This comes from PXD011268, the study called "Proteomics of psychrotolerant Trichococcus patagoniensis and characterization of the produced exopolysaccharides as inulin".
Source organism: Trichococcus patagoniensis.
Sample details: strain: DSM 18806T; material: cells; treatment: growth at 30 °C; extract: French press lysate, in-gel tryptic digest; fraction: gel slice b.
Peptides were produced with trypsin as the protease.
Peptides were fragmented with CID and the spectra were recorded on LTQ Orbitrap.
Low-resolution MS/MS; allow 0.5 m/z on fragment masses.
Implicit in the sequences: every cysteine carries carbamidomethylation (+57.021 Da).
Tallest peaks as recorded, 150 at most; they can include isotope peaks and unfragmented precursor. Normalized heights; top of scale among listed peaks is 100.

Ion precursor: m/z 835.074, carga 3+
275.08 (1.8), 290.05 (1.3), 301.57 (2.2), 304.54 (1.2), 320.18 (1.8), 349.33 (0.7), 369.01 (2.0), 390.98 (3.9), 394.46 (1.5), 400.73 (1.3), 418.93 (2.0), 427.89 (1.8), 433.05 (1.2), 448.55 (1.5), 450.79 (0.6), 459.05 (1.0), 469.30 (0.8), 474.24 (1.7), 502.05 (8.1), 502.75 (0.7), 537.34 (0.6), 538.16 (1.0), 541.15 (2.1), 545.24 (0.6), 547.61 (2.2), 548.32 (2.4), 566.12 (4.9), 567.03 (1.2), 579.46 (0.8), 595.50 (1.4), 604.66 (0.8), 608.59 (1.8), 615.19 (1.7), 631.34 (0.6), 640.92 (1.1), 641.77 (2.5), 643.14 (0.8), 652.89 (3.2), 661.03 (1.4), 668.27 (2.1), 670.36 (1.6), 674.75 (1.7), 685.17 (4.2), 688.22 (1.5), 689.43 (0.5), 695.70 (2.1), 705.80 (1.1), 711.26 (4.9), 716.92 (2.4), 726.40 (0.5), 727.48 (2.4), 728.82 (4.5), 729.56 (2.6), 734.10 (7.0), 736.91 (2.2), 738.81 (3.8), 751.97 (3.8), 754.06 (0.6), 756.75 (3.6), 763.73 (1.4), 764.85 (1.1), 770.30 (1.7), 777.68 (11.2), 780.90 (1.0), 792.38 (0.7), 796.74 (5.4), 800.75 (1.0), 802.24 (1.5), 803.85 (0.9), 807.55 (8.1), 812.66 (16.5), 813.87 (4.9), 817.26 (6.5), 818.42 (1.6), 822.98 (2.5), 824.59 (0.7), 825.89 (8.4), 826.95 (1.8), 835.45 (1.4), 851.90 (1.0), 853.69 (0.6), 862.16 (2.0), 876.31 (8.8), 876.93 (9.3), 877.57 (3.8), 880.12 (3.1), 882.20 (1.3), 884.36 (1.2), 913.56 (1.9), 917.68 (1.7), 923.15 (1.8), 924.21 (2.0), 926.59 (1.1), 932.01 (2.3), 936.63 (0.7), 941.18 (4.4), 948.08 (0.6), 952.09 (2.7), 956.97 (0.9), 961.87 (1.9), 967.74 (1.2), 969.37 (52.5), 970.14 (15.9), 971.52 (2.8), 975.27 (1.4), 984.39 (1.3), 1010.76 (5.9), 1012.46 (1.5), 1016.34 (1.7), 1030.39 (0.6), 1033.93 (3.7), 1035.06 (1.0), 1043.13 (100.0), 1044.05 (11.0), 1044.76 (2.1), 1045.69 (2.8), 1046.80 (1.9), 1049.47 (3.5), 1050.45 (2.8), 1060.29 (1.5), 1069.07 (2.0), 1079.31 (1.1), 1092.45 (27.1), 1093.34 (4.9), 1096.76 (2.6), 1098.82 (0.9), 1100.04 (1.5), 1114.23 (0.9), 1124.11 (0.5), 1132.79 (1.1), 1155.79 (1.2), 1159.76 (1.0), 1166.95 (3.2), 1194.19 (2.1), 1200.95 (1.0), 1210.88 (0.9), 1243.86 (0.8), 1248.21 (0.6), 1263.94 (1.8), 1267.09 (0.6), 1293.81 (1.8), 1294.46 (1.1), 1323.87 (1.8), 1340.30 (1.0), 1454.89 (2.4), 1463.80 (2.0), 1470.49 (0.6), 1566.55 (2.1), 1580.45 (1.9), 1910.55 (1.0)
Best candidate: N[+0.9840]GFVM[+15.9949]GEGAGILMLENLDHALER [95%]
Chemical formula: C107H171N29O36S2
Calculated mass: 2502.1883 Da
Intensity explained: 45%
Cleavages seen: 9 of 22
Measured neutral mass: 2502.200 Da
Peak labels: 727.48 is y12++, 812.66 is y14++, 876.93 is y16++, 941.18 is y17++, 969.37 is y18++, 1043.13 is y19++, 1092.45 is y20++, 728.82 is y20+++, 777.68 is y21+++, 566.12 is b5, 825.89 is b16++, 548.32 is b5-H2O, 567.03 is b5 13C